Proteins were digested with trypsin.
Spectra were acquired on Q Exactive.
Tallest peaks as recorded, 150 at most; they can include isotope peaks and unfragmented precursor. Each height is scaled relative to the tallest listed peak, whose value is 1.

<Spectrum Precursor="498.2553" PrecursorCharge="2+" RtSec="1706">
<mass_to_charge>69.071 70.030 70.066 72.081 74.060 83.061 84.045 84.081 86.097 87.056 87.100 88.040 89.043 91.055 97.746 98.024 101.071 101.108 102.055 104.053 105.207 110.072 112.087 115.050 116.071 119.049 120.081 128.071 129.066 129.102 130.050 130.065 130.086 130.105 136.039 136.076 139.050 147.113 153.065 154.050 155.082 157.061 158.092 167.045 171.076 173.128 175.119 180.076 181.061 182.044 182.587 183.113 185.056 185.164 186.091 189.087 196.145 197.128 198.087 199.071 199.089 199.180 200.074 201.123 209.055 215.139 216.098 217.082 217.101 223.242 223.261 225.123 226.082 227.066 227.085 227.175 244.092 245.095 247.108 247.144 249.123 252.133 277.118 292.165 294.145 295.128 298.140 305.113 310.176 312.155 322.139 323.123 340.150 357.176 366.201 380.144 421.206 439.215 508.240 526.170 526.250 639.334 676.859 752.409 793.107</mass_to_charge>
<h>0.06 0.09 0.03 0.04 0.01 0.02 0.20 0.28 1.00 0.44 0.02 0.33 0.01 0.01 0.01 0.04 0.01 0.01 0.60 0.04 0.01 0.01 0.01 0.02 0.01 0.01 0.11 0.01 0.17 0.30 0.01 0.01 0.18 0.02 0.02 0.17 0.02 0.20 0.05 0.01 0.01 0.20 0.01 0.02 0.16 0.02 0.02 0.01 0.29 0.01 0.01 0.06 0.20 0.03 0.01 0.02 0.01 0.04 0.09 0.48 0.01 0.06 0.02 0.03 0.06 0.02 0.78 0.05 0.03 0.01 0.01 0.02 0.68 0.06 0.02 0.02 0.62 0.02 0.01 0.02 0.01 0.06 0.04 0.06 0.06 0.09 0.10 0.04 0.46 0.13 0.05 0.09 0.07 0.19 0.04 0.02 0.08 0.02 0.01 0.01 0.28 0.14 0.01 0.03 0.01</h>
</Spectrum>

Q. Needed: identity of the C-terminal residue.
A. K = lysine.

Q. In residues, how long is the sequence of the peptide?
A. 8 amino acid residues.

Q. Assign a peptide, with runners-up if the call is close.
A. NEIISEYK [very strong]

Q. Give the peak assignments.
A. 84.045 immonium E-H2O | 84.081 immonium K-NH3 | 86.097 immonium L/I | 87.056 a1 | 87.100 immonium L/I M+1 | 101.108 immonium K | 102.055 immonium E | 129.102 y1-H2O | 130.086 y1-NH3 | 136.076 immonium Y | 147.113 y1 | 173.128 int. IS-CO | 183.113 int. IS-H2O | 189.087 int. SE-CO | 199.071 int. SE-H2O | 199.180 int. II-CO | 200.074 int. SE-H2O M+1 | 201.123 int. IS | 216.098 a2 | 217.082 int. SE | 217.101 a2 M+1 | 226.082 b2-H2O | 227.066 b2-NH3 | 227.085 b2-H2O M+1 | 227.175 int. II | 244.092 b2 | 245.095 b2 M+1 | 292.165 y2-H2O | 310.176 y2 | 340.150 b3-NH3 | 357.176 b3 | 380.144 int. SEY | 421.206 y3-H2O | 439.215 y3 | 508.240 y4-H2O | 526.250 y4 | 639.334 y5